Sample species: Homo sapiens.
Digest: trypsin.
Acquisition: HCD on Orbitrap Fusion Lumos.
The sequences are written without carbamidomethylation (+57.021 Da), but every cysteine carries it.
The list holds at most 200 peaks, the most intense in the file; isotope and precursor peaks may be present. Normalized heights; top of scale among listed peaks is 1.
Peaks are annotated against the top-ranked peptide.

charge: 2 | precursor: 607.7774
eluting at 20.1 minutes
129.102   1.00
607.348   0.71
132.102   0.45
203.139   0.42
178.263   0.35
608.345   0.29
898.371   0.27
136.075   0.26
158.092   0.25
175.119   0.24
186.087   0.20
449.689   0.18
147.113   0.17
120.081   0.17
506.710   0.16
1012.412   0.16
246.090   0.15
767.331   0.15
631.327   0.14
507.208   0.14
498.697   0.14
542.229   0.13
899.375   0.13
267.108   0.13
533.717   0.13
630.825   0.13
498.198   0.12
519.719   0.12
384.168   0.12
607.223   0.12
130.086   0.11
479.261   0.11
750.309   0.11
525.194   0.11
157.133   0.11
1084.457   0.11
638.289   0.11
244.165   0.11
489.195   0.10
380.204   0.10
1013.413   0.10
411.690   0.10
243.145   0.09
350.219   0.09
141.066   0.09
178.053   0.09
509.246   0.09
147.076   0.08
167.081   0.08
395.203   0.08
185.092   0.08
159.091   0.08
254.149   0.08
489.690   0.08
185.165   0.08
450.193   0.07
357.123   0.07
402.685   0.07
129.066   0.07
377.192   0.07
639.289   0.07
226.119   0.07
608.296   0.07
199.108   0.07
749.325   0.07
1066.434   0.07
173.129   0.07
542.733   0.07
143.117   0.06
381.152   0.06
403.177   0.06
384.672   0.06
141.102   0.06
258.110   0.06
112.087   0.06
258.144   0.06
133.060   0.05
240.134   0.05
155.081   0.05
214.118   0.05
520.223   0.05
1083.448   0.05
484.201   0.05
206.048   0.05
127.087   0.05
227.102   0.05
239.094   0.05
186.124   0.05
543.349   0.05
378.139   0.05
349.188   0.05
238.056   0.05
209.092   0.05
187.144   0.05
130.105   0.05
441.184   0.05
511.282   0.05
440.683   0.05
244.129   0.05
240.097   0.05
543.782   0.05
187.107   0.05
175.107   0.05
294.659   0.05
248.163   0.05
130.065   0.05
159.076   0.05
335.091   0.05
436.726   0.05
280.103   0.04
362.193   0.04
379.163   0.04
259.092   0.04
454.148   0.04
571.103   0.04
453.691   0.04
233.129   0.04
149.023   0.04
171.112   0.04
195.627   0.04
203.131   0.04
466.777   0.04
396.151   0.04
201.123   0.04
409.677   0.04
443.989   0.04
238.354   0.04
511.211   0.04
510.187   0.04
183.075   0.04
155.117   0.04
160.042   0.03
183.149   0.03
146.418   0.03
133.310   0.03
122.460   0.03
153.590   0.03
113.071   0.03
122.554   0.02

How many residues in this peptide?
It has 10 residues.

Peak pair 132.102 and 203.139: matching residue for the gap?
The peaks are 71.037 apart, matching alanine (A) with residue mass 71.037.

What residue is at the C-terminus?
Leucine or isoleucine, L/I.

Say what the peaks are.
y1 132.10 | y2 203.14 | b2 243.15 | b3 380.20 | b4 509.25 | b5 638.29 | b6 767.33 | b6++ 384.17 | b7 898.37 | b7++ 449.69 | b8 1012.41 | b8++ 506.71 | b9 1083.45 | b9++ 542.23 | b2-NH3 226.12 | b3-H2O 362.19 | b6-H2O 749.33 | b6-NH3 750.31 | b7-H2O++ 440.68 | b8-NH3++ 498.20 | b9-NH3 1066.43 | b9-NH3++ 533.72 | int(HEE-H2O) 378.14 | int(NHE) 381.15 | int(HEE) 396.15 | int(HEEE) 525.19 | b6++ M+1 384.67 | b7-H2O++ M+1 441.18 | b7++ M+1 450.19 | b8-NH3++ M+1 498.70 | b8++ M+1 507.21 | b9++ M+1 542.73 | b5 M+1 639.29 | b7 M+1 899.38 | b8 M+1 1013.41

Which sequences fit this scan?
KNHEEEMNAL
Confidence: 99%
Runners-up: none in contention

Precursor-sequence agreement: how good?
Calc. m/z 607.7771, error +0.4 ppm.

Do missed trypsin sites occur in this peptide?
Missed after K1; count 1.

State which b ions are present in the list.
b2, b3, b4, b5, b6, b7, b8 and b9.